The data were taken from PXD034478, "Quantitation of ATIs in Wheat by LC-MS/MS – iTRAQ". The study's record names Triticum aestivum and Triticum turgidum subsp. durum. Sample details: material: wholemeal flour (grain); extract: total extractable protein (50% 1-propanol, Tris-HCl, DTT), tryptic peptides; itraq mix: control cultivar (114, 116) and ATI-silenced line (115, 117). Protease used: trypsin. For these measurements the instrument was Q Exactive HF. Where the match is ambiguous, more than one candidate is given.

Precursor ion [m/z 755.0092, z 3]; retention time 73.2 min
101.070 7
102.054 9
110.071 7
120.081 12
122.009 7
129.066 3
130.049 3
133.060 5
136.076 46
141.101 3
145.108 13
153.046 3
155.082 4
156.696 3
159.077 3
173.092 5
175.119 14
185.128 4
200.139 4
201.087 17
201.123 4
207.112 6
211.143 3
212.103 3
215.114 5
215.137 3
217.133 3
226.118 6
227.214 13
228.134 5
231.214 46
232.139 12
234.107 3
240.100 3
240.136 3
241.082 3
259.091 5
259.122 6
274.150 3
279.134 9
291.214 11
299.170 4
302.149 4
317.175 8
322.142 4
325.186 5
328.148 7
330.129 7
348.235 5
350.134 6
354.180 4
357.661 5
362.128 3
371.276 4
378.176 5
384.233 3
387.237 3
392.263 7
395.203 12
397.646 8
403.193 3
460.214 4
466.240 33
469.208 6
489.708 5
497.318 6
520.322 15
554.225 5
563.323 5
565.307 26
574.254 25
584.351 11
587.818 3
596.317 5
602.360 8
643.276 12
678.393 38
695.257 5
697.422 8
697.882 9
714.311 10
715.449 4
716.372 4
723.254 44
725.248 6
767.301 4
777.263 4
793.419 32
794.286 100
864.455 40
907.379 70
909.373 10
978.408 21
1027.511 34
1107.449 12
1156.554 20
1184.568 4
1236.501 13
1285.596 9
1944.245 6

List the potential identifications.
(itraq4)-EEGNC(mmts)AIAEEYADLVAYGR
Certainty: 99%

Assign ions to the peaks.
102.054: imm. E
136.076: imm. Y
145.108: cleaved tag
173.092: AE-CO internal
175.119: y1
185.128: AI internal
201.087: AE internal
215.114: y2-NH3
232.139: y2
241.082: EE-H2O internal
259.091: EE internal
274.150: b1
330.129: AEE internal
350.134: YAD internal
378.176: y3-NH3
395.203: y3
403.193: b2
460.214: b3
466.240: y4
565.307: y5
574.254: b4
678.393: y6
695.257: a5
723.254: b5
777.263: b6-NH3
793.419: y7
794.286: b6
864.455: y8
907.379: b7
978.408: b8
1027.511: y9
1107.449: b9
1156.554: y10
1236.501: b10
1285.596: y11

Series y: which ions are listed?
y1, y2, y3, y4, y5, y6, y7, y8, y9, y10 and y11.

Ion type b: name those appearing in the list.
b1, b2, b3, b4, b5, b6, b7, b8, b9 and b10.

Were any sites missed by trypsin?
No.

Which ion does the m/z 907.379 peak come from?
The peak at m/z 907.379 is assigned to b7, which represents the first 7 residues (EEGNCAI), charge 1+.